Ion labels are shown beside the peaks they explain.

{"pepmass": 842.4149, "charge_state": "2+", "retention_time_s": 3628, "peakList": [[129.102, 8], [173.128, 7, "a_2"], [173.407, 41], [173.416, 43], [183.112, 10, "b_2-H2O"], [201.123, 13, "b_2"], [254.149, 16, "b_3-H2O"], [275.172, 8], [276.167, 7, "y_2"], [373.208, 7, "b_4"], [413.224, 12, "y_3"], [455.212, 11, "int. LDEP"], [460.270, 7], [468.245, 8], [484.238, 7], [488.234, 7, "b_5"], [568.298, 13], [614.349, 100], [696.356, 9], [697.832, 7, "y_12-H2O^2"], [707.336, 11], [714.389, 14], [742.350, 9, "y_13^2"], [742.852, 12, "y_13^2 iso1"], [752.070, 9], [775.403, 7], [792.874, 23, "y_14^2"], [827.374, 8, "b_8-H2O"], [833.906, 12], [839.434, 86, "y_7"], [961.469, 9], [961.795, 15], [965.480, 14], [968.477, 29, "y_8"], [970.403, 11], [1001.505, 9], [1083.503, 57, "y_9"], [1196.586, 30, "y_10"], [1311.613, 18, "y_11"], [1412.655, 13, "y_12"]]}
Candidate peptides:
- VTATDLDEPDTLHTR (secure)
Modified residues: none
Formula: C70H114N20O28
Explained intensity: 52%
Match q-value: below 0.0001
Protein: Desmocollin-1 (DSC1, Q08554)
Species: Homo sapiens
Observed mass: 1682.815 Da

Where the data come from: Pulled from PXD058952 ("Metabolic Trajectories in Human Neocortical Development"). Species sampled: Homo sapiens. Protein digestion was performed with trypsin. Mass spectrometer: Orbitrap Fusion. Fragmentation method: HCD.